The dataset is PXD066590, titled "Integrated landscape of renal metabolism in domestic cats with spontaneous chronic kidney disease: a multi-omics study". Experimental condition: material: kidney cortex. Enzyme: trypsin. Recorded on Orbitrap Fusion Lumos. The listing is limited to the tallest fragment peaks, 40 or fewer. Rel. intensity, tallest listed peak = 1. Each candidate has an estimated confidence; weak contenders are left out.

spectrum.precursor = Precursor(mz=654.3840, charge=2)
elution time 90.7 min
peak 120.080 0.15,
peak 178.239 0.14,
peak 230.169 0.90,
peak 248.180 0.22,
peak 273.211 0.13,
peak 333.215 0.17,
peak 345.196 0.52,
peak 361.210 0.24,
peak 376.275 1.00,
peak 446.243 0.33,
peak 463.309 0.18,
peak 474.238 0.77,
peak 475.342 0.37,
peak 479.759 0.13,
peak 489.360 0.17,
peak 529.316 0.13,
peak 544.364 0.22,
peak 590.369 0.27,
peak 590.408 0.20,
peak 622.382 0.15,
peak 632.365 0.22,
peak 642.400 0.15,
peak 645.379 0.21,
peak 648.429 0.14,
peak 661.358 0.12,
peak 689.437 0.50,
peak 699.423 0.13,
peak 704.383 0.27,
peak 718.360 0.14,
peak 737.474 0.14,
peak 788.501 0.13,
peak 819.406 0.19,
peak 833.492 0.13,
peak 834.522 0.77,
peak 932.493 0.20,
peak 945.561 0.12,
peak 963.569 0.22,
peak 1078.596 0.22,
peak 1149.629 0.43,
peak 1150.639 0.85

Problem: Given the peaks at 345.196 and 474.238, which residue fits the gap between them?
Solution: Observed 129.042, residue mass 129.043, matched to glutamate (E).

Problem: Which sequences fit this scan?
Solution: {"[TMT6plex]-DEPFTLK[TMT6plex]": 0.99}

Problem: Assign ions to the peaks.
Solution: F immonium (120.080) | intact tag (230.169) | b1 (345.196) | y1 (376.275) | a2 (446.243) | b2 (474.238) | y2 (489.360) | y3 (590.408) | precursor-H2O++ (645.379) | b4 (718.360) | y4 (737.474) | b5 (819.406) | y5 (834.522) | b6 (932.493) | y6-H2O (945.561) | y6 (963.569)

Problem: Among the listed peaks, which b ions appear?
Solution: b1, b2, b4, b5 and b6.

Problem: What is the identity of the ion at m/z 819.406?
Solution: What appears at m/z 819.406 is b5, namely the first 5 residues (DEPFT), charge 1+.

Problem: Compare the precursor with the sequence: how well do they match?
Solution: The calculated m/z comes out at 654.3842, for an error of -0.3 ppm.

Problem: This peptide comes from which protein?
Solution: PDZ domain-containing protein (GIPC2, A0ABI7XIZ9), residues 188 to 194.